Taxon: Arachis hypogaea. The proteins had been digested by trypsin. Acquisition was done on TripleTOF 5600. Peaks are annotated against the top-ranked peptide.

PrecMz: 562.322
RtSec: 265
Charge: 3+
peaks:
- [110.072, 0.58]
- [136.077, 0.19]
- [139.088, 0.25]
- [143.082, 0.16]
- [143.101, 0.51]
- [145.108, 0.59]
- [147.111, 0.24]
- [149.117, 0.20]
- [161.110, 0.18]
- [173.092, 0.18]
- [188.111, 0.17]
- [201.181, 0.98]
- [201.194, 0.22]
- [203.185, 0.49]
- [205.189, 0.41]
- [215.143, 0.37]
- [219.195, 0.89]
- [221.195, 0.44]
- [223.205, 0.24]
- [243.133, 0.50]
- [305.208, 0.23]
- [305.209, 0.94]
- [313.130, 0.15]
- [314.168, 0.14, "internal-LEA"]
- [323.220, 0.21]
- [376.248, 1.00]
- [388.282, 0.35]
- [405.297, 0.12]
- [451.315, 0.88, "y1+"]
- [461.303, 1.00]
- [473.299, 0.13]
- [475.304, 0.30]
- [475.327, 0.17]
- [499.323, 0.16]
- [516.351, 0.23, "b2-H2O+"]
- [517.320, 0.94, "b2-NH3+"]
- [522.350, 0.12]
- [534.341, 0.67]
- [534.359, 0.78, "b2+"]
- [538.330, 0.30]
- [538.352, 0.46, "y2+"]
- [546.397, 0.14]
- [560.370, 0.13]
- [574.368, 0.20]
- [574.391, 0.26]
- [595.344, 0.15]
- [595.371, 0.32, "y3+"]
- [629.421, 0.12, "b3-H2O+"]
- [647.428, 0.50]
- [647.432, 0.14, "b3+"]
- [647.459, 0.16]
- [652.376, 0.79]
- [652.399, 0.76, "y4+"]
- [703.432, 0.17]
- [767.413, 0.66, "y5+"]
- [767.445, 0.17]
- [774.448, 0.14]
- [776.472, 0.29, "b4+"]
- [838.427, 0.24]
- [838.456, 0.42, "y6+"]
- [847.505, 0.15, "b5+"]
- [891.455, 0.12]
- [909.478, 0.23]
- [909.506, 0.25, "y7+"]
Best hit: TK(itraq8)LEAADGGSK(itraq8)
Assignment confidence: 0.99
Bonds covered: 9 of 10; Residues the ladder does not order: T1-K2